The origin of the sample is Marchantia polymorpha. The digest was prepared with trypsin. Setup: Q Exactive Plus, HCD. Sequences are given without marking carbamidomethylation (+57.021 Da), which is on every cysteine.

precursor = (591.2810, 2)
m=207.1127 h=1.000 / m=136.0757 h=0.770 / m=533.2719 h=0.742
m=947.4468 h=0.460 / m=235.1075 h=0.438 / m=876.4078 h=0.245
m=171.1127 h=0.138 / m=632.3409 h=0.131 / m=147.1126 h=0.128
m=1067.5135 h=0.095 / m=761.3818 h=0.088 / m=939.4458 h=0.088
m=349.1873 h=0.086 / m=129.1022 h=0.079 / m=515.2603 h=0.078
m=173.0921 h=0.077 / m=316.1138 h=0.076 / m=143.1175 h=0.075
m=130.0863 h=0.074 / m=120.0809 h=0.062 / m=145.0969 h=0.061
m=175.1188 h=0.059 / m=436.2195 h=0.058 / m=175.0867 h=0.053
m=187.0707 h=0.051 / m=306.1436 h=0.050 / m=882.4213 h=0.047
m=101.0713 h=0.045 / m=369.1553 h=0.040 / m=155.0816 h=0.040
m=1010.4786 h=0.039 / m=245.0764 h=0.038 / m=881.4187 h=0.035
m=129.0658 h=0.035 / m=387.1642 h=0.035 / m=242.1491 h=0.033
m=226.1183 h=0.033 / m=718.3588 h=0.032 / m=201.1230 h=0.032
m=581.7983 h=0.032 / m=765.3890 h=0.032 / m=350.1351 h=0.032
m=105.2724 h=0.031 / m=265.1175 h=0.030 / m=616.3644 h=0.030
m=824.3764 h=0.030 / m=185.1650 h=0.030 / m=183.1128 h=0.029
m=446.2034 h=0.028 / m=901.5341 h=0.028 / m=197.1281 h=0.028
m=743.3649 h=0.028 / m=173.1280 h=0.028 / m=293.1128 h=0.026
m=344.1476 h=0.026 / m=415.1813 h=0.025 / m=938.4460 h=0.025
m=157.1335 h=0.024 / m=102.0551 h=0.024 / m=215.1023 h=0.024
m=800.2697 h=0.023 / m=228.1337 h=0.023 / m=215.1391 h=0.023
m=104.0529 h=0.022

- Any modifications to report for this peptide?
  Modified: yes (oxidation on W9).

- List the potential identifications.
  AYADEVPSW[Oxidation]K - strong

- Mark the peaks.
  102.0551 → immonium E
129.1022 → y1-H2O
130.0863 → y1-NH3
136.0757 → immonium Y
147.1126 → y1
187.0707 → internal AD
197.1281 → internal VP
207.1127 → a2
235.1075 → b2
245.0764 → internal DE
306.1436 → b3
316.1138 → internal ADE
344.1476 → internal DEV
349.1873 → y2
350.1351 → internal YAD
369.1553 → internal PSW[Oxidation]-H2O
387.1642 → internal PSW[Oxidation]
415.1813 → internal ADEV
436.2195 → y3
515.2603 → y4-H2O
533.2719 → y4
632.3409 → y5
743.3649 → y6-H2O
761.3818 → y6
876.4078 → y7
947.4468 → y8